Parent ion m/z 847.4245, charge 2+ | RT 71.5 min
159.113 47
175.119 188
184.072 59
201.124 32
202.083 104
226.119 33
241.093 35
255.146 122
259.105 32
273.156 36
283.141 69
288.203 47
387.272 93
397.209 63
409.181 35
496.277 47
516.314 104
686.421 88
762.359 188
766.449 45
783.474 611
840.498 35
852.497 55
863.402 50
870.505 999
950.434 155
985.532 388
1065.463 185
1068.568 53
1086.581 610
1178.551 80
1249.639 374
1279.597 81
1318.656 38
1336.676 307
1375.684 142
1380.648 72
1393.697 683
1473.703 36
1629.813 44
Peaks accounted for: 175.119 (y1+), 288.203 (y2+), 387.272 (y3+), 516.314 (y4+), 686.421 (y6+), 783.474 (y7+), 870.505 (y8+), 985.532 (y9+), 1086.581 (y10+), 1249.639 (y11+), 1336.676 (y12+), 1393.697 (y13+), 202.083 (b3+), 766.449 (y7-NH3+), 852.497 (y8-H2O+), 1068.568 (y10-H2O+), 1318.656 (y12-H2O+), 1375.684 (y13-H2O+), 184.072 (b3-H2O+), 283.141 (b4-H2O+), 397.209 (internal PGIE), 496.277 (internal PGIEV)
Candidates:
- GGSVGSYTDSPGIEVIR: secure
PTMs: none
Chemical formula: C72H116N20O27
Calculated monoisotopic mass: 1692.8319 Da
Precursor mass error: +1.5 ppm
Share of listed intensity explained: 80%
Protein: alanine transaminase (g.42506, A0A1B6ENS5)
Position in protein: 174-190
Precursor neutral mass: 1692.834 Da
Stretches of unproven order: G1-S3, G12-I13

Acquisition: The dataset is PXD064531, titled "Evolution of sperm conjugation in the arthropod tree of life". Sample details: organism: Cuerna striata; material: spermatostyles (pooled from several males); extract: SDS-PAGE gel slice, in-gel tryptic digest; fraction: gel slice 2. The proteins underwent trypsin digestion. Mass spectrometer used: Orbitrap Fusion Lumos.